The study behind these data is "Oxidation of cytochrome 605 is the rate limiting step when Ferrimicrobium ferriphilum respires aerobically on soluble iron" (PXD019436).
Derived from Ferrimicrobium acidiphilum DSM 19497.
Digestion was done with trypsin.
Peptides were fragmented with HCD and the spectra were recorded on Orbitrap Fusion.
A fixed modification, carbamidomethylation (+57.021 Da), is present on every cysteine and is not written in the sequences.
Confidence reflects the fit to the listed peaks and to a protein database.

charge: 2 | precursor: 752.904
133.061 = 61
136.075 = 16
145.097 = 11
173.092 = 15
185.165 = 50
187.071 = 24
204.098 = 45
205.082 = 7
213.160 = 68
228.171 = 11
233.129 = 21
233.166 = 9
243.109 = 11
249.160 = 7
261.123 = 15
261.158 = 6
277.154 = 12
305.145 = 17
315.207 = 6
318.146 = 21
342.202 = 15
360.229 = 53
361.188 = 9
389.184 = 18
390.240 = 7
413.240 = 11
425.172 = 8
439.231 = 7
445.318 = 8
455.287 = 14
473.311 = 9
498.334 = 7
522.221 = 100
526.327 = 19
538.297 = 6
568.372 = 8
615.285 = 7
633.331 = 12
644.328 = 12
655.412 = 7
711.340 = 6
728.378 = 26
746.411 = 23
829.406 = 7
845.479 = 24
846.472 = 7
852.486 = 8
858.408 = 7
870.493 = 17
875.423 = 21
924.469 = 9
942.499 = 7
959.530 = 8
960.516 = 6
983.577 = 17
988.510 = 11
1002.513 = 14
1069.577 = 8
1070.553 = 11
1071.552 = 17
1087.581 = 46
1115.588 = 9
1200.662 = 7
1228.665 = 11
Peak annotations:
ion	m/z
y1 +N	133.061
y2 +A	204.098
y3 +T	305.145
b2 +IV	213.160
b3 +F	360.229
b4 +L	473.311
b7 +GSE	746.411
b8 +V	845.479
b9 +N	959.530
b10 +Q	1087.581
b11 +L	1200.662
y2-17	187.071
b9-17	942.499
b10-18	1069.577
b10-17	1070.553
a2	185.165
a4	445.318
int(TA-28)	145.097
int(TA)	173.092
int(FL-28)	233.166
int(NQ)	243.109
int(FL)	261.158
Possible identities: {"IVFLGSEVNQLTAN": "confident"}
Modifications: none
Elemental formula: C67H109N17O22
Share of listed intensity explained: 47%
Bond coverage: 10 of 13
Protein match: ATP-dependent Clp protease proteolytic subunit (clpP1, A0A0D8FVW7)
Taxon: Ferrimicrobium acidiphilum
Neutral mass: 1503.793 Da
Specificity: one end was not made by the enzyme